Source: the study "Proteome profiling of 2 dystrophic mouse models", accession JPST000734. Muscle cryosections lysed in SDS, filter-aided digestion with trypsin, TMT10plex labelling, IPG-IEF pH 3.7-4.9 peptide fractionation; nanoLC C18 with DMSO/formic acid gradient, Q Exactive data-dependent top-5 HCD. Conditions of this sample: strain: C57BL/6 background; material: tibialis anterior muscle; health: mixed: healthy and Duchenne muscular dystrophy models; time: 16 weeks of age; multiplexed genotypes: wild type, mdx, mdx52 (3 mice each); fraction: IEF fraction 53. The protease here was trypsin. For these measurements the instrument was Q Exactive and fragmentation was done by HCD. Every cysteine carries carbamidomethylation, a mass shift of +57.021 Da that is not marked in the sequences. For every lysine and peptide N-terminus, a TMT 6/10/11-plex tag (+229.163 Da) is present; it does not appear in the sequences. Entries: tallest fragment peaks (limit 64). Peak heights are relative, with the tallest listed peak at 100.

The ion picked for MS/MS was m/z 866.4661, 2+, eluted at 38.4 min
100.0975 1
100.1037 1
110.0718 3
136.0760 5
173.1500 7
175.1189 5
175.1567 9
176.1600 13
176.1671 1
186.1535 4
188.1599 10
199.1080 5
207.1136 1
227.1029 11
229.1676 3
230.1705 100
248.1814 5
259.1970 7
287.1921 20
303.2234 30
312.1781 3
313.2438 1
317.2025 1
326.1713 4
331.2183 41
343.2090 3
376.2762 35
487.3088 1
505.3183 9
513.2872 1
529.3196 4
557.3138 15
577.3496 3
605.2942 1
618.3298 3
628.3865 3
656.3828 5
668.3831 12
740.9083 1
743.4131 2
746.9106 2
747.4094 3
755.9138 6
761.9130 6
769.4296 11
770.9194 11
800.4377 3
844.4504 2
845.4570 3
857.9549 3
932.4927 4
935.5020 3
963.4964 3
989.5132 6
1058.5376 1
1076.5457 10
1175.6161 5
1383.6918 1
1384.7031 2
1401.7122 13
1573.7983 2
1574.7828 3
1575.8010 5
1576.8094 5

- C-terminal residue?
  It is lysine (K).

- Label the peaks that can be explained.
  376.2762: y1, 505.3183: y2, 668.3831: y3, 769.4296: y4, 932.4927: y5, 989.5132: y6, 1076.5457: y7, 1175.6161: y8, 1401.7122: y10, 331.2183: b1, 557.3138: b3, 656.3828: b4, 743.4131: b5, 800.4377: b6, 963.4964: b7, 487.3088: y2-H2O, 1058.5376: y7-H2O, 1383.6918: y10-H2O, 303.2234: a1, 529.3196: a3, 628.3865: a4, 935.5020: a7, 857.9549: precursor-NH3²⁺, 199.1080: int PE-CO, 227.1029: int PE, 326.1713: int PEV, 136.0760: imm Y, 230.1705: intact tag

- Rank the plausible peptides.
  TPEVSGYTYEK (prob. 99%)

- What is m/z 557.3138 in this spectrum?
  The m/z 557.3138 peak is b3, meaning the first 3 residues (TPE), charge 1+.